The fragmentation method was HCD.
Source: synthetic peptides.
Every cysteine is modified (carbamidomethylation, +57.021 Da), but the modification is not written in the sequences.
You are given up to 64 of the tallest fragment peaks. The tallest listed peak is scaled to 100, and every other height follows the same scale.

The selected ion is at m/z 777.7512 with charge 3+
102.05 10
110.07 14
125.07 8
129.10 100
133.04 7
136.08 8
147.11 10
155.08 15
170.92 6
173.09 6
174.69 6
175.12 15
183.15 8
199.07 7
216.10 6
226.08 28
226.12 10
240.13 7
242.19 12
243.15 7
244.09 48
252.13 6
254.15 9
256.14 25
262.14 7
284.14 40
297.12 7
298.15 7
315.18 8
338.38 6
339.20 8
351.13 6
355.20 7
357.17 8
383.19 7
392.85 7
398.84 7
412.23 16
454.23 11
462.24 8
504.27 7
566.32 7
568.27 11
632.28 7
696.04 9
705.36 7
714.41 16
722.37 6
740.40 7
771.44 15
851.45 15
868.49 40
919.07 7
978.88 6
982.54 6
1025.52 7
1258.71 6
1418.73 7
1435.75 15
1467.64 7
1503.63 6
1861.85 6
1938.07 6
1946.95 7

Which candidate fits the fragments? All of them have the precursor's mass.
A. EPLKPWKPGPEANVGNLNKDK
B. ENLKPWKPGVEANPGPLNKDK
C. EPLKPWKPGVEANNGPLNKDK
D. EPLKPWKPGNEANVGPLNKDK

The answer is B. The b and y ion matches total 3 for A, 10 for B, 5 for C and 5 for D.

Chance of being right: 99%
Identified fragments: 102.05 a1 | 129.10 y1-H2O | 147.11 y1 | 216.10 a2 | 226.08 b2-H2O | 244.09 b2 | 252.13 PGP internal | 254.15 PGV internal | 262.14 y2 | 357.17 b3 | 383.19 PGVE internal | 412.23 KPW internal | 504.27 y4 | 566.32 b10-H2O 2+ | 568.27 PGVEAN internal | 714.41 y6 | 771.44 y7 | 851.45 y8-NH3 | 868.49 y8 | 982.54 y9 | 1418.73 y14-NH3 | 1435.75 y14